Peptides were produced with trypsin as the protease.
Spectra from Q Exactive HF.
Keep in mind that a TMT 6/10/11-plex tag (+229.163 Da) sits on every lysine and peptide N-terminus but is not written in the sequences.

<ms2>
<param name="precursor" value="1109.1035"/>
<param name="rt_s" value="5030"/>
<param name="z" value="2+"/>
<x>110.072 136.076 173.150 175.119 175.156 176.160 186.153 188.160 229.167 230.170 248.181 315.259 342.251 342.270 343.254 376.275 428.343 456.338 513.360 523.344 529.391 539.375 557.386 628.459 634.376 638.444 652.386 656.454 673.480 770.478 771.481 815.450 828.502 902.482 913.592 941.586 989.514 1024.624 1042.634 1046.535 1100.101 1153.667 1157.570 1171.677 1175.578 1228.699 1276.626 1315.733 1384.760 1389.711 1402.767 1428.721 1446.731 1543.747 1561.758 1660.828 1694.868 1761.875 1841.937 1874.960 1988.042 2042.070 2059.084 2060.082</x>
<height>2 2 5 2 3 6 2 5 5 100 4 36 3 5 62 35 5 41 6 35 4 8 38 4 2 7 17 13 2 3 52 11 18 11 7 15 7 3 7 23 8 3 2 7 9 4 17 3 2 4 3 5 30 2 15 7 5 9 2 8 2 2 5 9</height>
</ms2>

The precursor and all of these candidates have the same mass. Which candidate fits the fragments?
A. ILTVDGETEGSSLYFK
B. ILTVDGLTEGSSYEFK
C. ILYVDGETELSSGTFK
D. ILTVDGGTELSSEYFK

Answer: B
The number of matched b and y ions is 16 for A, 29 for B, 8 for C and 22 for D.

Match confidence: 99%
Interpreted peaks: {"136.076": "imm. Y", "230.170": "tag ion", "315.259": "a(1)", "343.254": "b(1)", "376.275": "y(1)", "428.343": "a(2)", "456.338": "b(2)", "523.344": "y(2)", "529.391": "a(3)", "539.375": "b(3)-H2O", "557.386": "b(3)", "628.459": "a(4)", "634.376": "y(3)-H2O", "638.444": "b(4)-H2O", "652.386": "y(3)", "656.454": "b(4)", "771.481": "b(5)", "815.450": "y(4)", "828.502": "b(6)", "902.482": "y(5)", "913.592": "a(7)", "941.586": "b(7)", "989.514": "y(6)", "1024.624": "b(8)-H2O", "1042.634": "b(8)", "1046.535": "y(7)", "1100.101": "p-H2O^2", "1153.667": "b(9)-H2O", "1157.570": "y(8)-H2O", "1171.677": "b(9)", "1175.578": "y(8)", "1228.699": "b(10)", "1276.626": "y(9)", "1315.733": "b(11)", "1384.760": "b(12)-H2O", "1389.711": "y(10)", "1402.767": "b(12)", "1428.721": "y(11)-H2O", "1446.731": "y(11)", "1543.747": "y(12)-H2O", "1561.758": "y(12)", "1660.828": "y(13)", "1694.868": "b(14)", "1761.875": "y(14)", "1841.937": "b(15)", "1874.960": "y(15)"}